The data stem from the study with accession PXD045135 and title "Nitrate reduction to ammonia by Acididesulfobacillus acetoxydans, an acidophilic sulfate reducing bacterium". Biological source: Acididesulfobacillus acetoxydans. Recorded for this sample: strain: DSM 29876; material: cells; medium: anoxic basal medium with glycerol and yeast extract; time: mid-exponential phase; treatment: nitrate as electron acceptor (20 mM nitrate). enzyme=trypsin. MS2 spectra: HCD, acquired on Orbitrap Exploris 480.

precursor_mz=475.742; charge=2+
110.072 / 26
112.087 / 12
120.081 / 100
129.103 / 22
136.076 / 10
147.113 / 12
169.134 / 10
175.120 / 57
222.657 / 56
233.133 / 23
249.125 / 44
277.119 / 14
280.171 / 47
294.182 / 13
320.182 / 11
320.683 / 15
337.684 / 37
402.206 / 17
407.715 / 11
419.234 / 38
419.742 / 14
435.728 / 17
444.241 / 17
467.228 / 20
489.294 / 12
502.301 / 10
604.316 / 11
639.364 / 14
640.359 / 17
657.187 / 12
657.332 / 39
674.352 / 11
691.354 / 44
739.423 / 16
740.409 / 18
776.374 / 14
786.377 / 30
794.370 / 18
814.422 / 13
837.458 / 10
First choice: FEDDLRR [probable, 95%]
Mods: none | Elemental formula: C40H63N13O14 | Monoisotopic mass: 949.4617 Da | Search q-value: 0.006 | Protein: Cobalamin B12-binding domain protein (DEACI_0850, A0A8S0W202)
Ion assignments:
imm F	120.08
y(1)	175.12
y(4) 2+	280.17
a(2)	249.13
y(5)-NH3	657.33
y(5) 2+	337.68
y(6)-NH3	786.38
precursor-NH3 2+	467.23
y(6) 2+	402.21
b(2)	277.12
imm R-NH3	112.09